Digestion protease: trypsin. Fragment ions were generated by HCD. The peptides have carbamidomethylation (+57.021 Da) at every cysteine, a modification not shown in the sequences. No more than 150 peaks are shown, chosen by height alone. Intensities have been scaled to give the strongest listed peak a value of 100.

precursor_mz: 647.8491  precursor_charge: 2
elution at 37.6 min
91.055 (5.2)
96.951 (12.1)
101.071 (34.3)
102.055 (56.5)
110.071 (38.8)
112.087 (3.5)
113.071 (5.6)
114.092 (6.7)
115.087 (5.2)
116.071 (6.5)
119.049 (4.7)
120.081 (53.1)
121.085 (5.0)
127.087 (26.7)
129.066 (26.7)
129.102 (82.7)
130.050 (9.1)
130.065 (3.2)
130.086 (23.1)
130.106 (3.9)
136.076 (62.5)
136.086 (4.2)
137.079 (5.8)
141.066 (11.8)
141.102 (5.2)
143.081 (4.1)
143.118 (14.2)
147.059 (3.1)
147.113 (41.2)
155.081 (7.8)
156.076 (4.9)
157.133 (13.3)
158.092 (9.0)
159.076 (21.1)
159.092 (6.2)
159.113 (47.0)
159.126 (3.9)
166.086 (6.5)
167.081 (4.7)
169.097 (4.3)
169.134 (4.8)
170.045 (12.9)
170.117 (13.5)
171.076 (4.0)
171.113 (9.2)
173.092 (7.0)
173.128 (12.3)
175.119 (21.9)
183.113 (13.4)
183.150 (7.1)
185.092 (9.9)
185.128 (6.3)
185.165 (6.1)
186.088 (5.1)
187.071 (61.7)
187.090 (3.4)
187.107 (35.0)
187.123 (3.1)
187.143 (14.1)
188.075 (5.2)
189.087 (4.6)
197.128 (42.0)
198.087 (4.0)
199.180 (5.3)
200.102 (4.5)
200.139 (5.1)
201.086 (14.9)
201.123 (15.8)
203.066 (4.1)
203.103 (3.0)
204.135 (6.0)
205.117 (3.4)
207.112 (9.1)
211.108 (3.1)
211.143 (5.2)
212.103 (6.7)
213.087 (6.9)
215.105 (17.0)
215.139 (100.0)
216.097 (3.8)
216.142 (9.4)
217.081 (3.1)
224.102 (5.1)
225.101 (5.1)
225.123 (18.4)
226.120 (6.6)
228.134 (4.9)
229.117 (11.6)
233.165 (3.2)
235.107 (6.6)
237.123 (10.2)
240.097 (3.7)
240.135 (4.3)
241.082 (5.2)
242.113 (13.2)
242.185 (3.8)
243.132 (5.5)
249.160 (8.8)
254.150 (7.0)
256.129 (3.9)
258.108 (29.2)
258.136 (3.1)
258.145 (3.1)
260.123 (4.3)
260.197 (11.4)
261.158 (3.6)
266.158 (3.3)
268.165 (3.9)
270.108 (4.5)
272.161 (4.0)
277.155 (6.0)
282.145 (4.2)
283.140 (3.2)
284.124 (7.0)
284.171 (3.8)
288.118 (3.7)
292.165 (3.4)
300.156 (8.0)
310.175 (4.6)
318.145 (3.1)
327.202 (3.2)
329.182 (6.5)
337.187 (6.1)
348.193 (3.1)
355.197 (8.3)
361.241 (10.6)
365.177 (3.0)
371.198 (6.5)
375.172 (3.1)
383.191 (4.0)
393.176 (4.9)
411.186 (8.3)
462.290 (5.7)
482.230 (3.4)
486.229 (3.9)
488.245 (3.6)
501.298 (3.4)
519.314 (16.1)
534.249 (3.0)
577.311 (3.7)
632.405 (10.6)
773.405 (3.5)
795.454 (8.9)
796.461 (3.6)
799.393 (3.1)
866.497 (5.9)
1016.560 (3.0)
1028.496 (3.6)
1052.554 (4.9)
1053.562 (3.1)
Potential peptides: {"EIGEAYLGTTIK": "very high, 99%"}
Mods: none
Chemical formula: C58H95N13O20
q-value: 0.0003
Assignments:
  102.055 a1
  129.102 y1-18
  130.086 y1-17
  136.076 immonium Y
  137.079 immonium Y isotope
  147.113 y1
  215.139 a2
  216.142 a2 isotope
  225.123 b2-18
  240.097 int GEA-18
  242.113 int GTT-18
  242.185 y2-18
  243.132 b2
  258.108 int GEA
  260.123 int GTT
  260.197 y2
  272.161 a3
  282.145 b3-18
  300.156 b3
  348.193 int AYL
  361.241 y3
  411.186 b4-18
  462.290 y4
  482.230 b5-18
  501.298 y5-18
  519.314 y5
  632.405 y6
  795.454 y7
  796.461 y7 isotope
  866.497 y8
  1052.554 y10
  1053.562 y10 isotope